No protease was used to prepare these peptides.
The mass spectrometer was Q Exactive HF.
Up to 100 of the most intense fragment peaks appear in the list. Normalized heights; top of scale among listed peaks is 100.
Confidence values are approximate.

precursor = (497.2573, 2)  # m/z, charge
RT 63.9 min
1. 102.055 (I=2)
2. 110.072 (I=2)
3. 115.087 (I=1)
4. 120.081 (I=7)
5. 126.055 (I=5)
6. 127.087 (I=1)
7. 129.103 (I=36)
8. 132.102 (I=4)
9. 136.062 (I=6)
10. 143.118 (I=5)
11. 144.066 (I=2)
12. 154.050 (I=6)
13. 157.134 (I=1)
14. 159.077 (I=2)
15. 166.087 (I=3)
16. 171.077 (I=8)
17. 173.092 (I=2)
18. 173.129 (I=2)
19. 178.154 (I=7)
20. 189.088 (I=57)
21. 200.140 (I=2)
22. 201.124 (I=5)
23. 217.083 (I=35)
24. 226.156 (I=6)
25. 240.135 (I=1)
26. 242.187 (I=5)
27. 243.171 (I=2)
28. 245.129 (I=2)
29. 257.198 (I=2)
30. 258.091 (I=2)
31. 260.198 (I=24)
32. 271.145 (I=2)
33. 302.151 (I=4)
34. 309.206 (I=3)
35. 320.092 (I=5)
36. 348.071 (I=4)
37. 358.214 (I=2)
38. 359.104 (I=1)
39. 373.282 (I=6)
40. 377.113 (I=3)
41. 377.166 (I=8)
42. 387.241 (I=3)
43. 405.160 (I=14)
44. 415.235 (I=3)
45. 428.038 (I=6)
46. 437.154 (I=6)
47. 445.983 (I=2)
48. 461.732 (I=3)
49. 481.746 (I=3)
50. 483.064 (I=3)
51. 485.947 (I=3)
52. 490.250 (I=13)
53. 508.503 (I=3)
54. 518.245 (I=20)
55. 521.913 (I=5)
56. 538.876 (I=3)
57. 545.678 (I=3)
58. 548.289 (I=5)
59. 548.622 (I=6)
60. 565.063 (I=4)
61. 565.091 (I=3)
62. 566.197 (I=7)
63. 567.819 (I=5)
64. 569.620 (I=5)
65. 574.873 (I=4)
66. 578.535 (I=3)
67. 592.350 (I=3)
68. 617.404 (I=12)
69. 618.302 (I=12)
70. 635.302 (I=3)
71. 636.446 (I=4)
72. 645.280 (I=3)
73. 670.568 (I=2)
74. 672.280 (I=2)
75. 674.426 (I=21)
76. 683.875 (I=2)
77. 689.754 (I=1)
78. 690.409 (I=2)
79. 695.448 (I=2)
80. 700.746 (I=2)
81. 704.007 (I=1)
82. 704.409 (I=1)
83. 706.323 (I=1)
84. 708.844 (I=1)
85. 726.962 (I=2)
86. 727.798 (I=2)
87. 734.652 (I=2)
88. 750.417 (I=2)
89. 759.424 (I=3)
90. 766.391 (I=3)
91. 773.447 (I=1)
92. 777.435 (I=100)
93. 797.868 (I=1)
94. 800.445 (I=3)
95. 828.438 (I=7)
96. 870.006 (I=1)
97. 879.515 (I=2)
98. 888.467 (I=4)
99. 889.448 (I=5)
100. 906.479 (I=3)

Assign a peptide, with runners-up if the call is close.
SECGPFIKL
Probability correct: 0.99

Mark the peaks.
- y7, 777.435
- a2, 189.088
- b2, 217.083
- y2, 260.198
- y6, 674.426
- int. CGPF, 405.160
- y5, 617.404
- imm. F, 120.081
- y3, 373.282
- y8-NH3, 889.448
- y2-H2O, 242.187
- b3, 320.092
- y1, 132.102
- y8-H2O, 888.467
- int. GPF, 302.151
- y5^2+, 309.206
- b4, 377.113
- int. GPFI, 415.235
- y8, 906.479
- int. PFI, 358.214
- int. CGP, 258.091
- int. PF, 245.129
- y2-NH3, 243.171
- imm. E, 102.055
- b4-H2O, 359.104